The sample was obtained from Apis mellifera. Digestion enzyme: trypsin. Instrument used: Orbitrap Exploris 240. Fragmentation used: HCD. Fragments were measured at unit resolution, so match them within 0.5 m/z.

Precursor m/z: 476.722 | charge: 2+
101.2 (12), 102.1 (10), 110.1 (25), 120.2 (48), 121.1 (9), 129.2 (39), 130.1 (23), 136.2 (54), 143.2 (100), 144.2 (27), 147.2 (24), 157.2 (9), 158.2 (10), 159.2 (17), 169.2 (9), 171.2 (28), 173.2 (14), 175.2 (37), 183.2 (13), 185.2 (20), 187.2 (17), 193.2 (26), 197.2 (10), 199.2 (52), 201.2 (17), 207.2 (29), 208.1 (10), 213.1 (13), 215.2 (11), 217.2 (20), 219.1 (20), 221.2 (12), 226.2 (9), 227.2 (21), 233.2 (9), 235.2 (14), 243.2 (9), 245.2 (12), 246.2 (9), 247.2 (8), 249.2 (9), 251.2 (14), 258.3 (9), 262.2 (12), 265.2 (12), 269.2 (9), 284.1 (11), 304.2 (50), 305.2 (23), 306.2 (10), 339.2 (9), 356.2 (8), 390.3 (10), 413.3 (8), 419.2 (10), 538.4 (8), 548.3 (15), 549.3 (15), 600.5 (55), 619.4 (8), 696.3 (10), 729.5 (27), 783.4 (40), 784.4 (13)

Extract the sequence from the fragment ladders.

Precursor (2+) at m/z 476.722: neutral mass 951.429 Da.

The y ladder begins at 19.018 (water plus a proton) and is read from the C-terminus:
y1 175.2: +156.2 = R
y2 304.2: +129.0 = E
y3 419.2: +115.0 = D
y4 548.3: +129.1 = E
Remainder from the last y ion to MH+: 404.1 = a stretch that the mass alone does not identify

b ions in order from the N-terminus, measured from a proton (1.007):
b2 171.2: +170.2 = a gap that could be A + V, or G + L/I
b3 258.3: +87.1 = S

Given the precursor mass, the b ion at 258.3 and the y ion at 548.3 break bonds that are 146.8 apart: F

The steps fix [gap 170.2]SFEDER, where a mass stands for residues that they leave open.

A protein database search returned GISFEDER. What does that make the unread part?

GI weighs 170.106, for the gap of 170.2.
Its calculated mass is 951.430 Da, and the precursor gives 951.429.

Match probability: 98%
Peak assignments: 143.2 (a2) | 304.2 (y2) | 120.2 (imm(F)) | 175.2 (y1) | 171.2 (b2) | 548.3 (y4) | 419.2 (y3) | 158.2 (y1-17) | 258.3 (b3) | 157.2 (y1-18)